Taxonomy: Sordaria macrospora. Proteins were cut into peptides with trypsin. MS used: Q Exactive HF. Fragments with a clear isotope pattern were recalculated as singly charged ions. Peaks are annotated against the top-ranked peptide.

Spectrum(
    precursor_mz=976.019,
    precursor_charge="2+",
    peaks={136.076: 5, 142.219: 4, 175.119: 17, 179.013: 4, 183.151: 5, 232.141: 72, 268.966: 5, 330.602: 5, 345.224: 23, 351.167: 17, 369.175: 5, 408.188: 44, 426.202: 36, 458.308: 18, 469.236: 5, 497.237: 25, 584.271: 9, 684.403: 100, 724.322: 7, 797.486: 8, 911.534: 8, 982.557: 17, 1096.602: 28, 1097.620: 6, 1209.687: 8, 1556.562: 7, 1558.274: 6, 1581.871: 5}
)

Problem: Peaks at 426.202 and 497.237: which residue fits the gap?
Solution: The gap comes to 71.035. The residue that fits is alanine (A), residue mass 71.037.

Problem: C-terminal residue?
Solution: Arginine [R].

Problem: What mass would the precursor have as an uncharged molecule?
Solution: M = (m/z − 1.00728) × 2 = 1950.023 Da.

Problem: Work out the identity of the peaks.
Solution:
ion	m/z
y1	175.119
y2	232.141
y3	345.224
y4	458.308
y6	684.403
y7	797.486
y8	911.534
y9	982.557
y10	1096.602
y11	1209.687
b4	369.175
b5	426.202
b6	497.237
b7	584.271
b4-18	351.167
b5-18	408.188
b9-18	724.322

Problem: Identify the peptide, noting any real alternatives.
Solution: [Gln->pyro-Glu]-QGVTGASGTLNANLPELLGR, 99%

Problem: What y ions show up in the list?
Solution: y1, y2, y3, y4, y6, y7, y8, y9, y10 and y11.